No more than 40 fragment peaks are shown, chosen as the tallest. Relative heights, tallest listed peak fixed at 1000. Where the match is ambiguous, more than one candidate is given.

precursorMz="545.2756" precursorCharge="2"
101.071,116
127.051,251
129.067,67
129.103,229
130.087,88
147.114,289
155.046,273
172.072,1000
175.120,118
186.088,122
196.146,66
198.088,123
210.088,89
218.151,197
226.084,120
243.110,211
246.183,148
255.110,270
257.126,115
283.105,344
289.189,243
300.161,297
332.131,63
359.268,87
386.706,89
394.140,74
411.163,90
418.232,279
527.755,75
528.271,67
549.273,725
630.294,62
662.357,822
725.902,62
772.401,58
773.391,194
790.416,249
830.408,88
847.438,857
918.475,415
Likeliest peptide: GNAGQIMEAAK, confident, 99%
PTMs: none; Formula: C44H76N14O16S; Monoisotopic mass: 1088.5284 Da; Precursor mass error: +7.5 ppm; Explained intensity: 80%; Backbone bonds with an ion: 9 of 10; Protein match: Acetolactate synthase (DEACI_2331, A0A8S0WP40); Species: Acididesulfobacillus acetoxydans; Measured neutral mass: 1088.537 Da; Order not fixed by the main ion series: G1-N2
Annotated peaks:
172.072 → b2
847.438 → y8
662.357 → y6
549.273 → y5
918.475 → y9
283.105 → b4-17
147.114 → y1
418.232 → y4
155.046 → b2-17
790.416 → y7
289.189 → y3
129.103 → y1-18
243.110 → b3
218.151 → y2
773.391 → y7-17
186.088 → int(NA)
226.084 → b3-17
101.071 → immonium Q
257.126 → int(AGQ)
411.163 → b5-17
386.706 → y7-18^2+
130.087 → y1-17
830.408 → y8-17
129.067 → int(AG)
332.131 → int(MEA)
772.401 → y7-18

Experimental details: Organism of origin: Acididesulfobacillus acetoxydans. Recorded for this sample: strain: DSM 29876; material: cells; medium: anoxic basal medium with glycerol and yeast extract; time: mid-exponential phase; treatment: sulfate as electron acceptor (20 mM sulfate). The peptides result from digestion with trypsin. The mass spectrometer used was Orbitrap Exploris 480, with HCD as the fragmentation method.